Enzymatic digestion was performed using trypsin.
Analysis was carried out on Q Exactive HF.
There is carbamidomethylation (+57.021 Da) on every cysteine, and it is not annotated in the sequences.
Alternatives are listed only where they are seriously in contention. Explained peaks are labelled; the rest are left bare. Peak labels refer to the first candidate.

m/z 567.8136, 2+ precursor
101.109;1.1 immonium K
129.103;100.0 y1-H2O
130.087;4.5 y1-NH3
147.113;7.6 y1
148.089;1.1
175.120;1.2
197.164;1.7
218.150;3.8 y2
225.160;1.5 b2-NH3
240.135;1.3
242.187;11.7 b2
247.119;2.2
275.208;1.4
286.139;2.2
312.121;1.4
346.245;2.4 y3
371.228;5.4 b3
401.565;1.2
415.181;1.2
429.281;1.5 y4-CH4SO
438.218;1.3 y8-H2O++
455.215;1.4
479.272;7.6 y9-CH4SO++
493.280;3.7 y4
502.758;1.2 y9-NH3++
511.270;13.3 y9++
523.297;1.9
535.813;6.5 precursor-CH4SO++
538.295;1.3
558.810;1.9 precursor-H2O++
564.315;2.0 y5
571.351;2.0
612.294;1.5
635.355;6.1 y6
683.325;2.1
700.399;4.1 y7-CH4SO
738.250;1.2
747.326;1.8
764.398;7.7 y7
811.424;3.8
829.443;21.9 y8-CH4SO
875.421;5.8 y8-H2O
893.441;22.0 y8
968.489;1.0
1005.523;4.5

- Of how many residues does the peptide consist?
  10 amino acid residues.

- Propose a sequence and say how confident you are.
  LKEEAAM[+15.9949]KAK (prob. 99%)

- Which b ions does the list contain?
  b2 and b3.

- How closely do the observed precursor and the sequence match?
  With a calculated m/z of 567.8130, the error comes to +1.1 ppm.

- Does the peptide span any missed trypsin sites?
  2: after K2 and K8.